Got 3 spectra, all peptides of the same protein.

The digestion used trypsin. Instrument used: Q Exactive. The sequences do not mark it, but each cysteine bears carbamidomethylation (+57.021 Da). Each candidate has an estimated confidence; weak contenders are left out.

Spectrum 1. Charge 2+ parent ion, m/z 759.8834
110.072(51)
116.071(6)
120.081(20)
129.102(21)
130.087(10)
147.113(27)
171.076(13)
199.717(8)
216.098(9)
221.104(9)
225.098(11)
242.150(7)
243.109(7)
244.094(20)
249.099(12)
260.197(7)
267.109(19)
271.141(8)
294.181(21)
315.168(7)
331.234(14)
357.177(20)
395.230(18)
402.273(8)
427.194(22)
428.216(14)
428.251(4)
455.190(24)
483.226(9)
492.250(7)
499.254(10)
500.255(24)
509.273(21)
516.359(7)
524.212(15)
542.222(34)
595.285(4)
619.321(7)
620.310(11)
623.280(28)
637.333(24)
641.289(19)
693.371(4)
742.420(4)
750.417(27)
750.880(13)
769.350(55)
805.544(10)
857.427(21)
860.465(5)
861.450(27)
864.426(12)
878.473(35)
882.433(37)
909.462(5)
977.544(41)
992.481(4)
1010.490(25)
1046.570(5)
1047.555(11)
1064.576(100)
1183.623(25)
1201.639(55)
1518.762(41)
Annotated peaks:
y1 +K: 147.113
y2 +F: 294.181
y3 +T: 395.230
y4 +N: 509.273
y5 +Q: 637.333
y6 +I: 750.417
y7 +Q: 878.473
y8 +V: 977.544
y9 +S: 1064.576
y10 +H: 1201.639
b4: 455.190
b5 +S: 542.222
b6 +V: 641.289
b7 +Q: 769.350
b8 +I: 882.433
b9 +Q: 1010.490
y1-H2O: 129.102
y1-NH3: 130.087
y4-NH3: 492.250
y5-H2O: 619.321
y5-NH3: 620.310
y7-H2O: 860.465
y7-NH3: 861.450
y9-H2O: 1046.570
y9-NH3: 1047.555
y10-H2O: 1183.623
b2-H2O: 171.076
b5-H2O: 524.212
b6-H2O: 623.280
b8-H2O: 864.426
b9-H2O: 992.481
a4: 427.194
precursor-H2O 2+: 750.880
precursor: 1518.762
internal-NT: 216.098
internal-HS: 225.098
internal-QI: 242.150
internal-QN: 243.109
internal-EH-H2O: 249.099
internal-EH: 267.109
internal-SVQ: 315.168
internal-SVQI: 428.251
imm H: 110.072
imm F: 120.081
Best match: STEHSVQIQNTFK (confidence 0.99)

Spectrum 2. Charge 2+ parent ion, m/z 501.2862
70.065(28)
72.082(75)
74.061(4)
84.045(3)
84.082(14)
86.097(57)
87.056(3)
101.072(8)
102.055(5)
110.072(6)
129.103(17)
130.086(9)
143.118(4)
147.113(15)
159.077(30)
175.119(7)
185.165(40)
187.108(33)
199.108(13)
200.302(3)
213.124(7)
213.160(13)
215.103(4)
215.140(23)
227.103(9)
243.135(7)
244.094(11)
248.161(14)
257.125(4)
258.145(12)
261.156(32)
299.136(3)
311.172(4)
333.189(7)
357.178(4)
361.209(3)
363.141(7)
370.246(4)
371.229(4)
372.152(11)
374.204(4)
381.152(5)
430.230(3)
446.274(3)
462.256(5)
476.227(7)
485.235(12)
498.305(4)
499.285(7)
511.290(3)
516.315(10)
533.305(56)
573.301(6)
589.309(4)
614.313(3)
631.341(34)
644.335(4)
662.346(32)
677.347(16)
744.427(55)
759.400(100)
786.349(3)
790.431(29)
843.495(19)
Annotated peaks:
y1 +K: 147.113
y4 +QQI: 516.315
y5 +D: 631.341
y6 +L: 744.427
y7 +V: 843.495
b2 +SA: 159.077
b3 +V: 258.145
b4 +L: 371.229
b6 +DQ: 614.313
y1-H2O: 129.103
y1-NH3: 130.086
y3-H2O: 370.246
y4-H2O: 498.305
y4-NH3: 499.285
internal-LDQ: 357.178
internal-DQQ: 372.152
internal-LDQQ: 485.235
imm V: 72.082
imm Q-NH3: 84.045
imm K-NH3: 84.082
imm L/I: 86.097
imm Q: 101.072
Best match: SAVLDQQIK (confidence 0.99)
Another precursor seems to contribute: LEPESIASR (2+), giving y1 175.119, b2 243.135, y3 333.189, y4 446.274, y5 533.305, y6 662.346, y7 759.400

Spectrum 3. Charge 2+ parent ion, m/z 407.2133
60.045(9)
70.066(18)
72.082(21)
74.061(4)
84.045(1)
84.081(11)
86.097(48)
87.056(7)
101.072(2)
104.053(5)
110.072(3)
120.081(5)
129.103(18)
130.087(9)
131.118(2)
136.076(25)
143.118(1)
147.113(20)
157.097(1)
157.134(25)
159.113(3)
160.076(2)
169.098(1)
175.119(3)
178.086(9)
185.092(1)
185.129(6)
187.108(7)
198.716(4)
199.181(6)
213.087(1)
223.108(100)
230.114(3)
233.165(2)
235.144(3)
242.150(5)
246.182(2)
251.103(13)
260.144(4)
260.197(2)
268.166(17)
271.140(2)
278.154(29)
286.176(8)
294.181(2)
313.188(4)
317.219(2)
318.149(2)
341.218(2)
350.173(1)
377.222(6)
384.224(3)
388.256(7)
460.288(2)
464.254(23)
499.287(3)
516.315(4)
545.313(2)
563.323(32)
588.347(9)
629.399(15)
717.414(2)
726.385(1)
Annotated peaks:
y1 +K: 147.113
y2 +M: 278.154
y3 +V: 377.222
y4 +S: 464.254
y5 +V: 563.323
y6 +Y: 726.385
b2 +SY: 251.103
b3 +V: 350.173
y1-H2O: 129.103
y1-NH3: 130.087
y2-H2O: 260.144
y5-H2O: 545.313
a1: 60.045
a2: 223.108
internal-VS-CO: 159.113
internal-VS-H2O: 169.098
internal-VS: 187.108
internal-VSV-H2O: 268.166
internal-VSV: 286.176
internal-SVM: 318.149
imm V: 72.082
imm K-NH3: 84.081
imm M: 104.053
imm Y: 136.076
Best match: SYVSVMK (confidence 0.99)

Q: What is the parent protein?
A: Uncharacterized protein (FUT82_04485, A0A0B7GW31, Treponema phagedenis).

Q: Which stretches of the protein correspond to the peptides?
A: SAVLDQQIK (257-265), SYVSVMK (288-294), STEHSVQIQNTFK (322-334).

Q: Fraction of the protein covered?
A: 3% coverage, from 29 of 1103 residues.